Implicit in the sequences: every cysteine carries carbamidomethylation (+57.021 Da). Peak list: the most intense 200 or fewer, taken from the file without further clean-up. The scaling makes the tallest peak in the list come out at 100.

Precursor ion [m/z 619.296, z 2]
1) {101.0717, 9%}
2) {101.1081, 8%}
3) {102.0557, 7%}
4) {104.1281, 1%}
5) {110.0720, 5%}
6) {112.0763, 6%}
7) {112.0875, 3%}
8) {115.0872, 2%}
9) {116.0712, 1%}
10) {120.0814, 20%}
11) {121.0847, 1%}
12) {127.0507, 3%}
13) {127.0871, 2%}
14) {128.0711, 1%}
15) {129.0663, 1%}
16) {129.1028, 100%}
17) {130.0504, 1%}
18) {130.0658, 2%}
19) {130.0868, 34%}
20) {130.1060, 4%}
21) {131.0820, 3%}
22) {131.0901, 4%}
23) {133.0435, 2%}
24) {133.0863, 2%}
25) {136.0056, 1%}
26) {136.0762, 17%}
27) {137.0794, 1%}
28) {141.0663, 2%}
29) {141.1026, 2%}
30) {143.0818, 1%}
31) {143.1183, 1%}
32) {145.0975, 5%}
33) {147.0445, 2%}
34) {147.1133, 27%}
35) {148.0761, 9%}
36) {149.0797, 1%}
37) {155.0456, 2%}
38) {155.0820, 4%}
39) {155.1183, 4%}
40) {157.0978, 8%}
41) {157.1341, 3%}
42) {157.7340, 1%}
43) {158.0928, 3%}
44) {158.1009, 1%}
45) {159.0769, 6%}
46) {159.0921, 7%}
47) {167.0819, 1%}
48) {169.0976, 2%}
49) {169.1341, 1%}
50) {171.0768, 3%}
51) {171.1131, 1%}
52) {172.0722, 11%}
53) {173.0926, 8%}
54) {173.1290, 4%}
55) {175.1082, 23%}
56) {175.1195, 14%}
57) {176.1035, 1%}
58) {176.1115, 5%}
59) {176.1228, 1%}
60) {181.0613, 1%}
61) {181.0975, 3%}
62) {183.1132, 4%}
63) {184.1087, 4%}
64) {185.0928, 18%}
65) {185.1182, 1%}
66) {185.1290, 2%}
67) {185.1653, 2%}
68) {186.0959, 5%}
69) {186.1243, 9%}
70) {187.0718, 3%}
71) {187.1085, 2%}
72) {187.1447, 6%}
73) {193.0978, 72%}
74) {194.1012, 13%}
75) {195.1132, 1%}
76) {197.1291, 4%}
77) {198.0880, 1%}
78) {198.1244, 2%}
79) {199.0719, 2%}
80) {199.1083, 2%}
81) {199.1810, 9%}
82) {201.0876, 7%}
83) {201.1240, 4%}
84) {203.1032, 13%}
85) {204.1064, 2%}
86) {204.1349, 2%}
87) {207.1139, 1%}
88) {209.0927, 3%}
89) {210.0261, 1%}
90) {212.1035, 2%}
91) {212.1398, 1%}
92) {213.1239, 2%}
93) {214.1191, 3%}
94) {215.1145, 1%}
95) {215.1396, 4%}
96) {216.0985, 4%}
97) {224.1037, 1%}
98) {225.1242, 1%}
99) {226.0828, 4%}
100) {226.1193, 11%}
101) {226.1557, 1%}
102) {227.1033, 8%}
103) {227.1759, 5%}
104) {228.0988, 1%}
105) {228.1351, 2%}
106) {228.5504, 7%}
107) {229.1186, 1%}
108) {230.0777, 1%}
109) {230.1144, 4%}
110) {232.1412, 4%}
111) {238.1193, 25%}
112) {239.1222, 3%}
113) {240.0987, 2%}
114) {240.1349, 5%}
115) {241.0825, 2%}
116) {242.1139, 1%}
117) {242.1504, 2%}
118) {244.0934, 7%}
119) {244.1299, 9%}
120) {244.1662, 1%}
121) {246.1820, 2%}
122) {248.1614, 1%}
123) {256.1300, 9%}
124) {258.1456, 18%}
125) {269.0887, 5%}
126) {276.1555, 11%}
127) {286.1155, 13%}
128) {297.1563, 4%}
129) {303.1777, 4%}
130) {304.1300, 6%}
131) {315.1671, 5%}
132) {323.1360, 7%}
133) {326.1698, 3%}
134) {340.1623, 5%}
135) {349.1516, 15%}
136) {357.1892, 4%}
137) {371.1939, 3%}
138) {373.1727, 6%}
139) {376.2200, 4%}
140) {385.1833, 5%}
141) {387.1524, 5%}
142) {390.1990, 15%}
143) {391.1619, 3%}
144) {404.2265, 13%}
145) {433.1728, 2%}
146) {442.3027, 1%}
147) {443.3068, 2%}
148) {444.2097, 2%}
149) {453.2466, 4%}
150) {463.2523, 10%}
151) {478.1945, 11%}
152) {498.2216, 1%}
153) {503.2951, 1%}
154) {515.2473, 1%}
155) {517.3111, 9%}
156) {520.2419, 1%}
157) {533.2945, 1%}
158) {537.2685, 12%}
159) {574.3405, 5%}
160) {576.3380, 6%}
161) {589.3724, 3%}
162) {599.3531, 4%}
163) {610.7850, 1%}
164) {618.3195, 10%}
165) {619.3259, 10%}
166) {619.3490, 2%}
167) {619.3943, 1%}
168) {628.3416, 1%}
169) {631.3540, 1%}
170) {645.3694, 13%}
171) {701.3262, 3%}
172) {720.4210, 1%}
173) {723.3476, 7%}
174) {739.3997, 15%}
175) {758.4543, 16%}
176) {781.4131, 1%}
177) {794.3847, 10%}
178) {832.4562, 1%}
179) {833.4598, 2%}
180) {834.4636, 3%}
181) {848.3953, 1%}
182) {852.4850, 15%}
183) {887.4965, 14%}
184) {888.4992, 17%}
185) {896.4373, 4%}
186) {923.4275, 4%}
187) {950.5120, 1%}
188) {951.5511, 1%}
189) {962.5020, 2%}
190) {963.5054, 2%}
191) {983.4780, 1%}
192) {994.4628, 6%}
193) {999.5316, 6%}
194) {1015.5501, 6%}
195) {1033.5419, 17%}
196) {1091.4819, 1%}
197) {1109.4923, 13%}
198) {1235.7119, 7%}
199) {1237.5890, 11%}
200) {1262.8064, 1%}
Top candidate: KDAEAWFNEK
Match confidence: 99%
Formula: C56H80N14O18
Matched intensity: 32%
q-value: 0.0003
Protein: Keratin, type I cytoskeletal 10 (KRT10, P13645)
Protein's organism: Homo sapiens
Precursor neutral mass: 1236.577 Da
Residues whose order the peaks leave open: none
Identified fragments:
* 129.1028 = y1-H2O
* 130.0868 = y1-NH3
* 147.1133 = y1
* 120.0814 = immonium F
* 258.1456 = y2-H2O
* 390.1990 = y3
* 1109.4923 = y9
* 537.2685 = y4
* 226.1193 = b2-H2O
* 276.1555 = y2
* 1237.5890 = p
* 794.3847 = y6
* 244.1299 = b2
* 101.1081 = a1
* 227.1033 = b2-NH3
* 102.0557 = immonium E
* 159.0921 = immonium W
* 723.3476 = y5
* 373.1727 = y3-NH3
* 994.4628 = y8
* 387.1524 = internal DAEA
* 315.1671 = b3
* 923.4275 = y7
* 131.0901 = y1-NH3 isotope
* 297.1563 = b3-H2O
* 701.3262 = b6
* 391.1619 = internal FNE
* 444.2097 = b4
* 610.7850 = p-NH3^2
* 498.2216 = b5-NH3
* 515.2473 = b5
* 520.2419 = y4-NH3
* 848.3953 = b7
* 1091.4819 = b9
* 121.0847 = immonium F isotope

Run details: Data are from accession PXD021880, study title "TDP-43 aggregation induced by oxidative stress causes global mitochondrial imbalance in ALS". The specimen is from Mus musculus. Protein digestion was performed with trypsin. The experiment used Q Exactive HF as its mass spectrometer. The peak lists were processed by MaxQuant, which moves fragments of known charge to their 1+ m/z.